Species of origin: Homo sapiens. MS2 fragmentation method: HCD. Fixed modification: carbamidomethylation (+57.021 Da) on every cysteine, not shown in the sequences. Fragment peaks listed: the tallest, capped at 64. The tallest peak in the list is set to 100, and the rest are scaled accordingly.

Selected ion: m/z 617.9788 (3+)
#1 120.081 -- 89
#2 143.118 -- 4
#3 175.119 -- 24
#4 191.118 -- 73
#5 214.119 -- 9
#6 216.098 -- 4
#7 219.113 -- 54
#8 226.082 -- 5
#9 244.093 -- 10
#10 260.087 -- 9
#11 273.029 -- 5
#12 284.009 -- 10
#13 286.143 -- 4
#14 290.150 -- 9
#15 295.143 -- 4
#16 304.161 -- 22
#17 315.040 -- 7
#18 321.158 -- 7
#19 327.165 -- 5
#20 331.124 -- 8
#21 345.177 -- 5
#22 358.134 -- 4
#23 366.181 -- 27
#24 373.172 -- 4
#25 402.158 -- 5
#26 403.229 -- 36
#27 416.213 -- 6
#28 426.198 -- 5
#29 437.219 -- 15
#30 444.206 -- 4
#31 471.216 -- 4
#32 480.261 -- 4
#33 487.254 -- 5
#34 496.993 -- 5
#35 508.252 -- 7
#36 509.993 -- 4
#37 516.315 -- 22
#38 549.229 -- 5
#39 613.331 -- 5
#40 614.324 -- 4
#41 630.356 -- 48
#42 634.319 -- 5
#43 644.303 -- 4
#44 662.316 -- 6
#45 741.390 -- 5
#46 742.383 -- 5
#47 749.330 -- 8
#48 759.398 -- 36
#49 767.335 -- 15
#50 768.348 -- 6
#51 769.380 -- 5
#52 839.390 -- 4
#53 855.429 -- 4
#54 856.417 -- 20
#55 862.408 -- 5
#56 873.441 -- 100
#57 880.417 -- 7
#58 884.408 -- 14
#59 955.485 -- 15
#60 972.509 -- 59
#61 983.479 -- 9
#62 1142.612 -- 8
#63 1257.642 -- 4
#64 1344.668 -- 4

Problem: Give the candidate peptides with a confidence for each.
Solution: AFFAASDGIVNENLVER
Estimated probability: 0.99

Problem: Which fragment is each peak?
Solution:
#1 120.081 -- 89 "imm(F)"
#2 143.118 -- 4 "unassigned"
#3 175.119 -- 24 "y1"
#4 191.118 -- 73 "a2"
#5 214.119 -- 9 "int VN"
#6 216.098 -- 4 "int NE-28"
#7 219.113 -- 54 "b2"
#8 226.082 -- 5 "int NE-18"
#9 244.093 -- 10 "int NE"
#10 260.087 -- 9 "int SDG"
#11 273.029 -- 5 "unassigned"
#12 284.009 -- 10 "unassigned"
#13 286.143 -- 4 "unassigned"
#14 290.150 -- 9 "int FAA"
#15 295.143 -- 4 "int FF"
#16 304.161 -- 22 "y2"
#17 315.040 -- 7 "unassigned"
#18 321.158 -- 7 "unassigned"
#19 327.165 -- 5 "unassigned"
#20 331.124 -- 8 "int ASDG"
#21 345.177 -- 5 "unassigned"
#22 358.134 -- 4 "int NEN"
#23 366.181 -- 27 "b3"
#24 373.172 -- 4 "int SDGI"
#25 402.158 -- 5 "unassigned"
#26 403.229 -- 36 "y3"
#27 416.213 -- 6 "unassigned"
#28 426.198 -- 5 "unassigned"
#29 437.219 -- 15 "b4"
#30 444.206 -- 4 "unassigned"
#31 471.216 -- 4 "int NENL"
#32 480.261 -- 4 "a5"
#33 487.254 -- 5 "unassigned"
#34 496.993 -- 5 "unassigned"
#35 508.252 -- 7 "b5"
#36 509.993 -- 4 "unassigned"
#37 516.315 -- 22 "y4"
#38 549.229 -- 5 "unassigned"
#39 613.331 -- 5 "y5-17"
#40 614.324 -- 4 "unassigned"
#41 630.356 -- 48 "y5"
#42 634.319 -- 5 "unassigned"
#43 644.303 -- 4 "unassigned"
#44 662.316 -- 6 "unassigned"
#45 741.390 -- 5 "y6-18"
#46 742.383 -- 5 "unassigned"
#47 749.330 -- 8 "b8-18"
#48 759.398 -- 36 "y6"
#49 767.335 -- 15 "b8"
#50 768.348 -- 6 "unassigned"
#51 769.380 -- 5 "unassigned"
#52 839.390 -- 4 "unassigned"
#53 855.429 -- 4 "y7-18"
#54 856.417 -- 20 "y7-17"
#55 862.408 -- 5 "b9-18"
#56 873.441 -- 100 "y7"
#57 880.417 -- 7 "b9"
#58 884.408 -- 14 "unassigned"
#59 955.485 -- 15 "y8-17"
#60 972.509 -- 59 "y8"
#61 983.479 -- 9 "unassigned"
#62 1142.612 -- 8 "y10"
#63 1257.642 -- 4 "y11"
#64 1344.668 -- 4 "y12"

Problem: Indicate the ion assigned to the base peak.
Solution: mz=873.441; ion=y7; description=the last 7 residues (NENLVER), charge 1+

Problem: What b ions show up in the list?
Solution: b2, b3, b4, b5, b8 and b9.

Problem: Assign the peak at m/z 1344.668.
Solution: At m/z 1344.668: y12, corresponding to the last 12 residues (SDGIVNENLVER), charge 1+.

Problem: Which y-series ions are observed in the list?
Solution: y1, y2, y3, y4, y5, y6, y7, y8, y10, y11 and y12.